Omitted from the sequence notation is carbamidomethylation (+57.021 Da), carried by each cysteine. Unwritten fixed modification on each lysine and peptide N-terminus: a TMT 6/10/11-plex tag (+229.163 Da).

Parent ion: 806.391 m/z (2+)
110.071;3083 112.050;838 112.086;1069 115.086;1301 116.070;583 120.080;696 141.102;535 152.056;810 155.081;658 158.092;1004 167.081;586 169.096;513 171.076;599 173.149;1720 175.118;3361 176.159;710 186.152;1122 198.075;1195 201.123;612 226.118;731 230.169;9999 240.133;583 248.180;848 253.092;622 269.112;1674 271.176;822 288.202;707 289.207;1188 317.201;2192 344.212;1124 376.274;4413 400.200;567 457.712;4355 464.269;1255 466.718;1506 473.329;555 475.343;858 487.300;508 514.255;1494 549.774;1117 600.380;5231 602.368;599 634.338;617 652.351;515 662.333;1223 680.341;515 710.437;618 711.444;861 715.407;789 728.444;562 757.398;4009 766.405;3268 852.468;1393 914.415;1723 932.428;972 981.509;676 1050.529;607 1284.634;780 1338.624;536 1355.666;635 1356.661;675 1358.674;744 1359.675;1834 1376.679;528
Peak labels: {"y1": 175.12, "y2": 288.20, "y4": 487.30, "y5": 600.38, "y6": 715.41, "y7": 852.47, "y8": 981.51, "b1": 317.20, "b2": 464.27, "y1-17": 158.09, "y2-17": 271.18, "y9-98": 1050.53, "b4-98": 662.33, "b5-98^2+": 400.20, "b6-98": 914.42, "b6-98^2+": 457.71, "b7-98^2+": 514.26, "b8-98^2+": 549.77, "a1": 289.21, "prec-98^2+": 757.40, "HD internal": 253.09, "immonium H": 110.07, "immonium R-17": 112.09, "immonium F": 120.08, "intact tag": 230.17}
Suggested sequence: SFS(ph)EHDLAQLR
Match confidence: high, 99%
Modified residues: phosphorylation on S3 | Theoretical neutral mass: 1610.7657 Da | Cleavages seen: 9 of 10 | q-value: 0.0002 | Source protein: Protein spire homolog 2 (SPIRE2, Q8WWL2) | Residues: 440-450 | Protein's organism: Homo sapiens | Measured neutral mass: 1610.767 Da

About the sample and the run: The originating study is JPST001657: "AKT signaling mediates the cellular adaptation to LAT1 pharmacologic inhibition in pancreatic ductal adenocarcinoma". The sample under study is from Homo sapiens. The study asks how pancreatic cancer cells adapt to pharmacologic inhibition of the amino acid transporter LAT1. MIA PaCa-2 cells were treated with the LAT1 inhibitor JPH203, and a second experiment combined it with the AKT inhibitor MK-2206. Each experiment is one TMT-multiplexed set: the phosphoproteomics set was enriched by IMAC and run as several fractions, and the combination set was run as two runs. The digest was prepared with trypsin. The instrument was Q Exactive.